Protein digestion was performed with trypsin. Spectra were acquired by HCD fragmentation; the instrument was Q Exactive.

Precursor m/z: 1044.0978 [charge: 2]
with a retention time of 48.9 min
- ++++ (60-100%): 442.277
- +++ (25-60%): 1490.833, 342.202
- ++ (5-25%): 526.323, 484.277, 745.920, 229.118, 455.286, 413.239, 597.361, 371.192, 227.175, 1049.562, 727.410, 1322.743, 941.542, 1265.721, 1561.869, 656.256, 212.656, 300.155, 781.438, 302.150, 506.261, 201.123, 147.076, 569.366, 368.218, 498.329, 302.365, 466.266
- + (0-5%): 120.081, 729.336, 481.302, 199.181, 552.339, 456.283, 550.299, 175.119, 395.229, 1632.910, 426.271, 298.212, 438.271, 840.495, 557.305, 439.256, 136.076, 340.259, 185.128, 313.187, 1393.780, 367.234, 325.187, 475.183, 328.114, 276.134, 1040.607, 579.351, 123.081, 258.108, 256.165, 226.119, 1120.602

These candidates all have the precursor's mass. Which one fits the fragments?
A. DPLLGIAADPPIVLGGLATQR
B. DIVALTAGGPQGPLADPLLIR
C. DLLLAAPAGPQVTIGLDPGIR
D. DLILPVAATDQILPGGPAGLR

DLLLAAPAGPQVTIGLDPGIR, candidate C.

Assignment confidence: 99%
Ions assigned: 175.12 is y1 | 185.13 is LA internal | 199.18 is LL-CO internal | 201.12 is a2 | 226.12 is PQ internal | 227.18 is LL internal | 229.12 is b2 | 256.17 is LAA internal | 298.21 is LLA internal | 325.19 is PQV internal | 340.26 is LLL internal | 342.20 is b3 | 442.28 is y4 | 455.29 is b4 | 498.33 is a5 | 526.32 is b5 | 550.30 is PAGPQV internal | 557.31 is y5 | 569.37 is a6 | 579.35 is b6-H2O | 597.36 is b6 | 727.41 is y7 | 745.92 is y15++ | 781.44 is y16++ | 840.50 is y8 | 941.54 is y9 | 1040.61 is y10 | 1265.72 is y12 | 1322.74 is y13 | 1393.78 is y14 | 1490.83 is y15 | 1561.87 is y16 | 1632.91 is y17